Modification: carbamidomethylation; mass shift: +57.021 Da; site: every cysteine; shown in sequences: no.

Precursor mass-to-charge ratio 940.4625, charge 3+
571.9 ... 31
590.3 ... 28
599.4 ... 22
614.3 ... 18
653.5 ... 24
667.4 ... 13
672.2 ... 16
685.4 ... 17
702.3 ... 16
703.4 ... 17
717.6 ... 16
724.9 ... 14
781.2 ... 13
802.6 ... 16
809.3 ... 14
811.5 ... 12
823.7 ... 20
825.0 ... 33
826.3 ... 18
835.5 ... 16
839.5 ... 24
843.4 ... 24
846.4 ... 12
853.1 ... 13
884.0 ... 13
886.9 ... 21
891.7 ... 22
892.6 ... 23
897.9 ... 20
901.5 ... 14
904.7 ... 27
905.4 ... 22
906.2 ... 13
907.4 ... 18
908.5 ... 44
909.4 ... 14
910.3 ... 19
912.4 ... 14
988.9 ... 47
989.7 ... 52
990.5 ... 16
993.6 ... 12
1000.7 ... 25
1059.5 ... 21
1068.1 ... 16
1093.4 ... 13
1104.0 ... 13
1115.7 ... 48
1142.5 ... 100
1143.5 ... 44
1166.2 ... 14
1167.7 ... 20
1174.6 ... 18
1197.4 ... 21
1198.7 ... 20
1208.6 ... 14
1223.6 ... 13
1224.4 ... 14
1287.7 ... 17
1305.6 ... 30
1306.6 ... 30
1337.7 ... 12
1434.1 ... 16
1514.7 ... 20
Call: EEQVQAGTPAYLVQYPQDVIDAQEK
Est. probability: 0.99
Modified residues: none
Molecular formula: C124H191N31O44
Calculated mass: 2818.3661 Da
Intensity explained: 45%
Backbone bonds with an ion: 10 of 24
Stretches of unproven order: E1-V4, G7-T8, P9-Y11, L12-V13, P16-V19, D21-K25
Peak identities: y5 (590.3) | y6 (703.4) | y10 (1142.5) | y10 2+ (571.9) | y11 (1305.6) | y11 2+ (653.5) | y12 2+ (717.6) | y14 2+ (823.7) | y17 2+ (988.9) | y19 2+ (1068.1) | y20 2+ (1104.0) | y21 2+ (1167.7) | b5 (614.3) | b8 (843.4) | b11 (1174.6) | b14 (1514.7) | b15 2+ (839.5) | b20 2+ (1115.7) | a9 (912.4) | b6 or y6-H2O (685.4) | b12 or y11-H2O (1287.7) | y10 iso1 (1143.5) | y11 iso1 (1306.6)

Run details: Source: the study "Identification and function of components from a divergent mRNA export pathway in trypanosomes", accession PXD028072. The sample analysed here came from Trypanosoma cruzi Dm28c. Sample conditions: strain: Dm28c; genotype: wild type. Digest: trypsin. Source instrument: LTQ Orbitrap XL ETD. Fragment tolerance: 0.5 m/z.